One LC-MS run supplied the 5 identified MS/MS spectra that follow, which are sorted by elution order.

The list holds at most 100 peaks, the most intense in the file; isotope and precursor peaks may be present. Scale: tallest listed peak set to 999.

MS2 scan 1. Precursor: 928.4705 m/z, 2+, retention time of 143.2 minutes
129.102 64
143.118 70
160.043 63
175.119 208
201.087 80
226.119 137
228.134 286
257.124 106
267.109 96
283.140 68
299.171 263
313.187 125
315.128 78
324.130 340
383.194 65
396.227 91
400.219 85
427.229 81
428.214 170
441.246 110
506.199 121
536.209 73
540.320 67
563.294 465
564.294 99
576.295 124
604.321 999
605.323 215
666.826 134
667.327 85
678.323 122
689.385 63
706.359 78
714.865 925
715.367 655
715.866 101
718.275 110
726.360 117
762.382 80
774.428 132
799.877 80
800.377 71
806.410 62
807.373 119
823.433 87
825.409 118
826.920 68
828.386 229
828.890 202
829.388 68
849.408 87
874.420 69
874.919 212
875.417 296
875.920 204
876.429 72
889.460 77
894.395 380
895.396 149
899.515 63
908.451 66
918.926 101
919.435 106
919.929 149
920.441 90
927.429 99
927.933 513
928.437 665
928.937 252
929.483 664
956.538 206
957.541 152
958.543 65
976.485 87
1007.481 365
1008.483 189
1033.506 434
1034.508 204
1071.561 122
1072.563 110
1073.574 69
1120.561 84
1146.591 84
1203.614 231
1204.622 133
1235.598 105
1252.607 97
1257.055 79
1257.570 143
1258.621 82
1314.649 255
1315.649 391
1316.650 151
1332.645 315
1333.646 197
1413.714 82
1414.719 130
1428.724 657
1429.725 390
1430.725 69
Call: LNAEPQGLGSDAVPQGFR [confident, 99%]
Bond coverage: 11 of 17 | Precursor neutral mass: 1854.926 Da | Residues whose order the peaks leave open: L1-N2, P5-Q6, A12-V13, P14-F17
Marked peaks:
mz,ion
175.119,y1+ +R
604.321,y5+
774.428,y7+ +AV
889.460,y8+ +D
976.485,y9+ +S
1033.506,y10+ +G
1146.591,y11+ +L
1203.614,y12+ +G
1428.724,y14+ +PQ
714.865,y14++
228.134,b2+ +LN
299.171,b3+ +A
428.214,b4+ +E
823.433,b8+
1252.607,b13+
1314.649,y13-NH3+
706.359,y14-NH3++
806.410,b8-NH3+
1235.598,b13-NH3+
1332.645,b14-NH3+
400.219,a4+
201.087,internal AE
226.119,internal PQ
283.140,internal PQG
315.128,internal NAE
383.194,internal DAVP
396.227,internal PQGL
605.323,y5+ iso1
715.367,y14++ iso1
715.866,y14++ iso2
1034.508,y10+ iso1
1204.622,y12+ iso1
1315.649,y13-NH3+ iso1
1316.650,y13-NH3+ iso2
1333.646,b14-NH3+ iso1
1429.725,y14+ iso1
1430.725,y14+ iso2

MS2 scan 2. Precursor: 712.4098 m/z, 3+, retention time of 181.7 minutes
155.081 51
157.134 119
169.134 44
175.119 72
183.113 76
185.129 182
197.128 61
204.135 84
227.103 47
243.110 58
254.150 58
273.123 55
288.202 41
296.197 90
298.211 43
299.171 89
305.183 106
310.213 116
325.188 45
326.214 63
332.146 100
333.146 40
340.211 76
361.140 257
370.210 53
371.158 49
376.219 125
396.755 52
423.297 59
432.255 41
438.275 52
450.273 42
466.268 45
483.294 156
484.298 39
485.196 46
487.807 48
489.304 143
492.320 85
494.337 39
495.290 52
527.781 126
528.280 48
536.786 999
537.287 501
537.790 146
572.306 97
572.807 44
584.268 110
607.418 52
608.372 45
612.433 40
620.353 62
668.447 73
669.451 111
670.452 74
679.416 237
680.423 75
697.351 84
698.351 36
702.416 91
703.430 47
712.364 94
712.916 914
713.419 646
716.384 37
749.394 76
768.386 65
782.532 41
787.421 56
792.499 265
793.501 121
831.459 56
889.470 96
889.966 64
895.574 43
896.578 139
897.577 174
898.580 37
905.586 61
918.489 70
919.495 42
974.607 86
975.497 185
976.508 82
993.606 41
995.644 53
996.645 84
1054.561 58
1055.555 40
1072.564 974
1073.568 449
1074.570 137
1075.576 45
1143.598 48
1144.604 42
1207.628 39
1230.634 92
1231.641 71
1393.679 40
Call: LALGQPVLLSAPGSENVIATGK [confident, 99%]
Bond coverage: 15 of 21 | Precursor neutral mass: 2134.208 Da | Residues whose order the peaks leave open: L1-A2, G4-Q5, P6-V7, P12-G13, N16-V17, G21-K22
Marked peaks:
mz,ion
204.135,y2+ +GK
305.183,y3+ +T
376.219,y4+ +A
489.304,y5+ +I
702.416,y7+ +NV
831.459,y8+ +E
918.489,y9+ +S
1072.564,y11+ +PG
536.786,y11++
1143.598,y12+ +A
572.306,y12++
1230.634,y13+ +S
185.129,b2+ +LA
298.211,b3+ +L
483.294,b5+ +GQ
679.416,b7+ +PV
792.499,b8+ +L
905.586,b9+ +L
1054.561,y11-H2O+
527.781,y11-H2O++
466.268,b5-NH3+
974.607,b10-H2O+
157.134,a2+
155.081,internal PG
169.134,internal PV-CO
197.128,internal PV
299.171,internal LGQ
310.213,internal PVL
325.188,internal QPV
370.210,internal ALGQ
371.158,internal PGSE
423.297,internal PVLL
438.275,internal QPVL
485.196,internal PGSEN
584.268,internal PGSENV
484.298,b5+ iso1
528.280,y11-H2O++ iso1
537.287,y11++ iso1
537.790,y11++ iso2
572.807,y12++ iso1
680.423,b7+ iso1
793.501,b8+ iso1
919.495,y9+ iso1
1055.555,y11-H2O+ iso1
1073.568,y11+ iso1
1074.570,y11+ iso2
1075.576,y11+ iso3
1144.604,y12+ iso1
1231.641,y13+ iso1

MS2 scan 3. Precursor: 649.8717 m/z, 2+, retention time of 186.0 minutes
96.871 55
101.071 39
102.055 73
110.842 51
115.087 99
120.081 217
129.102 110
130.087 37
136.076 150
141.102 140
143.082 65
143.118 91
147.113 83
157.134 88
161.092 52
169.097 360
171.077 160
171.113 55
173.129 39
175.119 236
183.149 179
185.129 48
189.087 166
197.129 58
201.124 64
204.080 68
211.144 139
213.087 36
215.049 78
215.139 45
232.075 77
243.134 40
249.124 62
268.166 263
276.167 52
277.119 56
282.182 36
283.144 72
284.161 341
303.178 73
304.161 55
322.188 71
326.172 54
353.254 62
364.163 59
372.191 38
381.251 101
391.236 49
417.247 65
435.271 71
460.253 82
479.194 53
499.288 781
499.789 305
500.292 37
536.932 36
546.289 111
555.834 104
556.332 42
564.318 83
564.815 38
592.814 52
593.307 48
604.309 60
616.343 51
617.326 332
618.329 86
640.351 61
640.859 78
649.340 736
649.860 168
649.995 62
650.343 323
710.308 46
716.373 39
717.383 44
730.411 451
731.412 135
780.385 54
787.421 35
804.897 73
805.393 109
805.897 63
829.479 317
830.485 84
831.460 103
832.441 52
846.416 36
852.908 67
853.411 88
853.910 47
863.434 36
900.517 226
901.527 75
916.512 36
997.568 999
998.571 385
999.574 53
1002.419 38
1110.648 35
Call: STLPAVLAEIER [confident, 99%]
Bond coverage: 10 of 11 | Precursor neutral mass: 1297.729 Da | Residues whose order the peaks leave open: S1-T2
Marked peaks:
mz,ion
175.119,y1+ +R
304.161,y2+ +E
417.247,y3+ +I
546.289,y4+ +E
617.326,y5+ +A
730.411,y6+ +L
829.479,y7+ +V
900.517,y8+ +A
997.568,y9+ +P
499.288,y9++
1110.648,y10+ +L
555.834,y10++
189.087,b2+ +ST
171.077,b2-H2O+
284.161,b3-H2O+
161.092,a2+
640.859,prec-H2O++
141.102,internal PA-CO
143.118,internal AV-CO
157.134,internal LA-CO
169.097,internal PA
171.113,internal AV
183.149,internal LP-CO
185.129,internal LA
197.129,internal TL-H2O
211.144,internal LP
215.139,internal TL
243.134,internal EI
268.166,internal PAV
282.182,internal LPA
381.251,internal LPAV
102.055,Imm-E
499.789,y9++ iso1
500.292,y9++ iso2
556.332,y10++ iso1
618.329,y5+ iso1
731.412,y6+ iso1
830.485,y7+ iso1
901.527,y8+ iso1
998.571,y9+ iso1
999.574,y9+ iso2

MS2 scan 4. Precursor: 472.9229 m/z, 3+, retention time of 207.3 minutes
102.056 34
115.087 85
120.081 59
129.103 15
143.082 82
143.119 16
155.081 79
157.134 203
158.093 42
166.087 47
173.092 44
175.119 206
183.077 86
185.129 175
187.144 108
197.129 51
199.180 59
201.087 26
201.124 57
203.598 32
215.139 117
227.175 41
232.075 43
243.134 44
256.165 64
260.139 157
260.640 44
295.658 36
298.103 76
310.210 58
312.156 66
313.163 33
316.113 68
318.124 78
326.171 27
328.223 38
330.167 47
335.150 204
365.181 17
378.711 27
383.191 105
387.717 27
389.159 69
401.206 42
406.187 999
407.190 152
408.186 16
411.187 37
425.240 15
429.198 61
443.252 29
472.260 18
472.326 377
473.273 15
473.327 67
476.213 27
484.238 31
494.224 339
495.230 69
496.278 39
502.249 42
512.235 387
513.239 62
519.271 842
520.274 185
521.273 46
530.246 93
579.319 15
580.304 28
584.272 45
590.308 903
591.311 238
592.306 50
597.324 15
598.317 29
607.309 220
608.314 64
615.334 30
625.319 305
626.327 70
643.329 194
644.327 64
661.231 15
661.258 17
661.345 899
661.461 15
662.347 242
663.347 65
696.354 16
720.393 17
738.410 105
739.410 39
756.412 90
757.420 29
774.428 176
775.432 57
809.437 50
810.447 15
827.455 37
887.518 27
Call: EADLTLLAALAC[Carbamidomethyl]R [confident, 99%]
Bond coverage: 11 of 12 | Precursor neutral mass: 1415.747 Da | Residues whose order the peaks leave open: E1-A2
Marked peaks:
mz,ion
175.119,y1+ +R
335.150,y2+ +C[Carbamidomethyl]
406.187,y3+ +A
203.598,y3++
519.271,y4+ +L
260.139,y4++
590.308,y5+ +A
295.658,y5++
661.345,y6+ +A
774.428,y7+ +L
387.717,y7++
887.518,y8+ +L
201.087,b2+ +EA
316.113,b3+ +D
429.198,b4+ +L
530.246,b5+ +T
643.329,b6+ +L
756.412,b7+ +L
827.455,b8+ +A
158.093,y1-NH3+
318.124,y2-NH3+
389.159,y3-NH3+
502.249,y4-NH3+
183.077,b2-H2O+
298.103,b3-H2O+
411.187,b4-H2O+
512.235,b5-H2O+
625.319,b6-H2O+
738.410,b7-H2O+
809.437,b8-H2O+
102.056,a1+
173.092,a2+
401.206,a4+
615.334,a6+
115.087,internal AA-CO
143.082,internal AA
157.134,internal LA-CO
185.129,internal LA
187.144,internal LT-CO
197.129,internal LT-H2O
199.180,internal LL-CO
215.139,internal LT
227.175,internal LL
232.075,internal AC[Carbamidomethyl]
256.165,internal LAA
310.210,internal LTL-H2O
312.156,internal DLT-H2O
328.223,internal LTL
330.167,internal DLT
443.252,internal DLTL
260.640,y4++ iso1
407.190,y3+ iso1
513.239,b5-H2O+ iso1
520.274,y4+ iso1
521.273,y4+ iso2
591.311,y5+ iso1
626.327,b6-H2O+ iso1
644.327,b6+ iso1
662.347,y6+ iso1
663.347,y6+ iso2
739.410,b7-H2O+ iso1
757.420,b7+ iso1
775.432,y7+ iso1
810.447,b8-H2O+ iso1

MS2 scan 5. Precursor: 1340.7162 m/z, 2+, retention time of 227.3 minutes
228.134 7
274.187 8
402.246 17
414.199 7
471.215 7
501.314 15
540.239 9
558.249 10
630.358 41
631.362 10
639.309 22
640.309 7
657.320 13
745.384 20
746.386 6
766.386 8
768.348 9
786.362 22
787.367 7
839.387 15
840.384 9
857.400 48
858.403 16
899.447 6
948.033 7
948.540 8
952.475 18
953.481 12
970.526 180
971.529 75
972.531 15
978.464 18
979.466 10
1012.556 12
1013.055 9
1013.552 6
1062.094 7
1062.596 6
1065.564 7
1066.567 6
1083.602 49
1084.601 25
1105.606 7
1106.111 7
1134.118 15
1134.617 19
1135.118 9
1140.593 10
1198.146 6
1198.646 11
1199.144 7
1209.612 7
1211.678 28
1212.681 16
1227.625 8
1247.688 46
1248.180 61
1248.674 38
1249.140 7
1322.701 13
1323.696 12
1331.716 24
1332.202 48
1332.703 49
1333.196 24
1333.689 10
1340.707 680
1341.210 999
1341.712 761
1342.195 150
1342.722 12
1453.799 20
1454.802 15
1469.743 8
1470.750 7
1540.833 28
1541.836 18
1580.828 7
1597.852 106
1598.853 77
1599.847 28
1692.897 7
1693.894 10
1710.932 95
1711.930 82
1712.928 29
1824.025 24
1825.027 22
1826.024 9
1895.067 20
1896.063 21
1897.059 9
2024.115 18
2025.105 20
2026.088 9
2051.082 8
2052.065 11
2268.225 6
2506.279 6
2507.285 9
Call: ADVQGSVEAILGSLEQLPKDEVQVR [confident, 99%]
Bond coverage: 21 of 24 | Precursor neutral mass: 2679.418 Da | Residues whose order the peaks leave open: A1-D2, L14-E15, P18-K19
Marked peaks:
mz,ion
274.187,y2+ +VR
402.246,y3+ +Q
501.314,y4+ +V
630.358,y5+ +E
745.384,y6+ +D
970.526,y8+ +PK
1083.602,y9+ +L
1211.678,y10+ +Q
1453.799,y12+ +LE
1540.833,y13+ +S
1597.852,y14+ +G
1710.932,y15+ +L
1824.025,y16+ +I
1895.067,y17+ +A
948.033,y17++
2024.115,y18+ +E
1012.556,y18++
1062.094,y19++ +V
1105.606,y20++ +S
1134.118,y21++ +G
1198.146,y22++ +Q
1247.688,y23++ +V
414.199,b4+
471.215,b5+ +G
558.249,b6+ +S
657.320,b7+ +V
786.362,b8+ +E
857.400,b9+ +A
1140.593,b12+ +ILG
1227.625,b13+ +S
1469.743,b15+ +LE
2051.082,b20+
2506.279,b24+
1580.828,y14-NH3+
540.239,b6-H2O+
639.309,b7-H2O+
768.348,b8-H2O+
839.387,b9-H2O+
952.475,b10-H2O+
1065.564,b11-H2O+
1209.612,b13-H2O+
1322.701,b14-H2O+
1692.897,b17-H2O+
1331.716,prec-H2O++
1332.202,prec-NH3++
1340.707,prec++
228.134,internal VQ
631.362,y5+ iso1
640.309,b7-H2O+ iso1
746.386,y6+ iso1
787.367,b8+ iso1
840.384,b9-H2O+ iso1
858.403,b9+ iso1
948.540,y17++ iso1
953.481,b10-H2O+ iso1
971.529,y8+ iso1
972.531,y8+ iso2
1013.055,y18++ iso1
1013.552,y18++ iso2
1062.596,y19++ iso1
1066.567,b11-H2O+ iso1
1084.601,y9+ iso1
1106.111,y20++ iso1
1134.617,y21++ iso1
1135.118,y21++ iso2
1198.646,y22++ iso1
1199.144,y22++ iso2
1212.681,y10+ iso1
1248.180,y23++ iso1
1248.674,y23++ iso2
1323.696,b14-H2O+ iso1
1332.703,prec-NH3++ iso1
1333.196,prec-NH3++ iso2
1333.689,prec-NH3++ iso3
1341.210,prec++ iso1
1341.712,prec++ iso2
1454.802,y12+ iso1
1470.750,b15+ iso1
1541.836,y13+ iso1
1598.853,y14+ iso1
1599.847,y14+ iso2
1693.894,b17-H2O+ iso1
1711.930,y15+ iso1
1712.928,y15+ iso2
1825.027,y16+ iso1
1826.024,y16+ iso2
1896.063,y17+ iso1
1897.059,y17+ iso2
2025.105,y18+ iso1
2507.285,b24+ iso1

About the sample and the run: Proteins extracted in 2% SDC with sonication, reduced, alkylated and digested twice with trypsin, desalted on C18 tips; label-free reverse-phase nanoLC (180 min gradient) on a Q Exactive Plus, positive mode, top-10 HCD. Sample conditions: organism: Synechococcus; treatment: cyanophage infection. The proteins were cleaved with trypsin. The fragmentation method was HCD.